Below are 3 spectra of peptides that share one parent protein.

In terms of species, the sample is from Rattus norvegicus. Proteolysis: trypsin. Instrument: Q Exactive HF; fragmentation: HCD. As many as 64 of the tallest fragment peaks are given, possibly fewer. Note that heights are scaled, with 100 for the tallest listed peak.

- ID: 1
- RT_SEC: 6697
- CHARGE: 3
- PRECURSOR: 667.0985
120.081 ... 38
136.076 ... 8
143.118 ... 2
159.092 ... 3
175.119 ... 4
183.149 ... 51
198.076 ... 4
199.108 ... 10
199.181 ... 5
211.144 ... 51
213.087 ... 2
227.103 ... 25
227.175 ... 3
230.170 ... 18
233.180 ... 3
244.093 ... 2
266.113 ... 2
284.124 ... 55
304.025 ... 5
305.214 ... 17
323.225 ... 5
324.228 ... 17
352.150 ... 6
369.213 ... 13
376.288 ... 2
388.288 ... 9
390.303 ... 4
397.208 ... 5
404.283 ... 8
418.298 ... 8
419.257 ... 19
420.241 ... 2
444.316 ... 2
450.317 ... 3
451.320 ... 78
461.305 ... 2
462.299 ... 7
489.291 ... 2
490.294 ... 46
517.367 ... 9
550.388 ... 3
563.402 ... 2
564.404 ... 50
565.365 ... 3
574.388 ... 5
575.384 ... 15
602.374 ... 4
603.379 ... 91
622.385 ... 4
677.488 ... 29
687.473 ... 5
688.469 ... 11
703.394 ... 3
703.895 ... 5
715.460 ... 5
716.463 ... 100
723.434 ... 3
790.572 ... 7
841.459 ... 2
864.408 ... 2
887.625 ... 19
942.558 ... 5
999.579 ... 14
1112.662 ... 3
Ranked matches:
1. (+304.21)-NALLPEGIPLLLK(+304.21)	99%
Peak assignments: 183.15: internal LP-CO, 199.11: internal PE-CO, 199.18: internal LL-CO, 211.14: internal LP, 227.10: internal PE, 227.18: internal LL, 266.11: internal PEG-H2O, 284.12: internal PEG, 305.21: tag ion, 324.23: internal LLP, 397.21: internal LPEG, 419.26: b1, 444.32: y5++, 451.32: y1, 462.30: a2, 490.29: b2, 564.40: y2, 575.38: a3, 603.38: b3, 677.49: y3, 688.47: a4, 716.46: b4, 790.57: y4, 887.63: y5, 942.56: b6, 999.58: b7, 1112.66: b8

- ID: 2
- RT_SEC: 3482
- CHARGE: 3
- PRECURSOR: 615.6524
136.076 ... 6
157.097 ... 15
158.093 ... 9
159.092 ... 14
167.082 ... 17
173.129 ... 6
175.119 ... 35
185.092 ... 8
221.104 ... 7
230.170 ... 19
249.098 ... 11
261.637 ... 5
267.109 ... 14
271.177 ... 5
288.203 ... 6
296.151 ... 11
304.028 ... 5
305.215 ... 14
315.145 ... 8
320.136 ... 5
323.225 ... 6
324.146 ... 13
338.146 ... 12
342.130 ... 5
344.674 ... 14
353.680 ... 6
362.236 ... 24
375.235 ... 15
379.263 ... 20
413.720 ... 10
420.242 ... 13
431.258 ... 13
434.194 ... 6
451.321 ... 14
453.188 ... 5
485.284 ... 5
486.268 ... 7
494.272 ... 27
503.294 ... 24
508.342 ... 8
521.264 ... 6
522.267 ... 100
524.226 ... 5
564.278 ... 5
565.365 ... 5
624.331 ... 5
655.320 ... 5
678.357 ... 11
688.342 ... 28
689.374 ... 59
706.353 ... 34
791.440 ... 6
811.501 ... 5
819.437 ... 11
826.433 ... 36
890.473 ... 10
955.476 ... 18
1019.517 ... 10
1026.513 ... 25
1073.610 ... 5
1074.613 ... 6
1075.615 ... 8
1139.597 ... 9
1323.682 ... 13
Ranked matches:
1. (+304.21)-GC(+57.02)PSLAEHWQSIR	99%
Peak assignments: 157.10: internal PS-CO, 158.09: y1-NH3, 159.09: Imm-W, 167.08: internal PS-H2O, 175.12: y1, 185.09: internal PS, 249.10: internal EH-H2O, 267.11: internal EH, 271.18: y2-NH3, 288.20: y2, 296.15: internal HW-CO, 305.22: tag ion, 315.15: internal WQ, 320.14: internal AEH-H2O, 324.15: internal HW, 338.15: internal AEH, 362.24: b1, 375.24: y3, 413.72: y6++, 453.19: internal EHW, 485.28: y4-H2O, 486.27: y4-NH3, 494.27: a2, 503.29: y4, 522.27: b2, 524.23: internal AEHW, 678.36: a4, 688.34: b4-H2O, 689.37: y5, 706.35: b4, 791.44: a5, 819.44: b5, 826.43: y6, 890.47: b6, 955.48: y7, 1019.52: b7, 1026.51: y8, 1139.60: y9, 1323.68: y11

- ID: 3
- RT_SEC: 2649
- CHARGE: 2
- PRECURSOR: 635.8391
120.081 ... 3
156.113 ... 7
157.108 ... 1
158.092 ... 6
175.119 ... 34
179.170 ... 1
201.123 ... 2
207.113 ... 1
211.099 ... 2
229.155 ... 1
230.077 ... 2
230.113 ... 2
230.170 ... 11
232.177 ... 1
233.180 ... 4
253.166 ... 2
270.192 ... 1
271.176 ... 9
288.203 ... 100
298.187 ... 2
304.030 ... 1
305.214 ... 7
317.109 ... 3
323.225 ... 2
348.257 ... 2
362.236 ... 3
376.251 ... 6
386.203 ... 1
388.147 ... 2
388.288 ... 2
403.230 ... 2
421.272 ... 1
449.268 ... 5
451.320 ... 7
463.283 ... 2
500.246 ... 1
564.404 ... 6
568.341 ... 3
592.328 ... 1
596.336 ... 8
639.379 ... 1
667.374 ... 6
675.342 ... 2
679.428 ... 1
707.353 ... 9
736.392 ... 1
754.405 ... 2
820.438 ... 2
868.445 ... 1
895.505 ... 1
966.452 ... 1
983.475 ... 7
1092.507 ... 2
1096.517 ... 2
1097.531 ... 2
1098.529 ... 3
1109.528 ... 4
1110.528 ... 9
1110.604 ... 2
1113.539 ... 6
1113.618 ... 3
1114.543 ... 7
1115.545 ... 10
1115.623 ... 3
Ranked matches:
1. (+304.21)-GSFASNDIR	99%
Peak assignments: 120.08: Imm-F, 157.11: y1-H2O, 158.09: y1-NH3, 175.12: y1, 230.08: internal ND, 270.19: y2-H2O, 271.18: y2-NH3, 288.20: y2, 305.21: tag ion, 317.11: internal SND, 362.24: b1, 386.20: y3-NH3, 388.15: internal ASND, 403.23: y3, 421.27: a2, 449.27: b2, 500.25: y4-NH3, 568.34: a3, 596.34: b3, 639.38: a4, 667.37: b4, 675.34: y6, 736.39: b5-H2O, 754.41: b5, 868.45: b6, 966.45: b7-NH3, 983.48: b7

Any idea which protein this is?
Microsomal triglyceride transfer protein large subunit (Mttp, D4A1W8).

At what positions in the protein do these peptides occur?
GCPSLAEHWQSIR (300-312), GSFASNDIR (417-425), NALLPEGIPLLLK (479-491).

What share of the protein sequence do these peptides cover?
Residue count: 35 covered of 896 total (4%).